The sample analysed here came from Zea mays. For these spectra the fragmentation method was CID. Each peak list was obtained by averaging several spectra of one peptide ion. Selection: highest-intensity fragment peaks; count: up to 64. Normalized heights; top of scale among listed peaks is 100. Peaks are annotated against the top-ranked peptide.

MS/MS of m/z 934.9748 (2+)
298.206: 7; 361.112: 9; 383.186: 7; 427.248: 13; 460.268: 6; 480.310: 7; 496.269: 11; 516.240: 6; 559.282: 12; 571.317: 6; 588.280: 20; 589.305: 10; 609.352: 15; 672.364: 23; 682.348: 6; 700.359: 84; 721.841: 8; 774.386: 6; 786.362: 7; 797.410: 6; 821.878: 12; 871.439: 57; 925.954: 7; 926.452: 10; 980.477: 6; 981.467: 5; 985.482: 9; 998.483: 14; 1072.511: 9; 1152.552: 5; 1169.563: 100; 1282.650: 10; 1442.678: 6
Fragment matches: 460.268 y4, 589.305 y5, 774.386 y7, 871.439 y8, 985.482 y9, 1072.511 y10, 1169.563 y11, 1282.650 y12, 1442.678 y13, 721.841 y13^2, 786.362 y14^2, 821.878 y15^2, 298.206 b3, 427.248 b4, 700.359 b6, 797.410 b7, 998.483 b9, 1152.552 b11, 682.348 b6-H2O, 980.477 b9-H2O, 981.467 b9-NH3, 672.364 a6, 925.954 prec-H2O^2, 926.452 prec-NH3^2, 361.112 AEC(+57.02) internal
Match: ILAEC(+57.02)LPSNPGQEELAK
Assignment confidence: 99%
Mods: carbamidomethylation on C5
Elemental formula: C80H133N21O28S
Calculated monoisotopic mass: 1867.9350 Da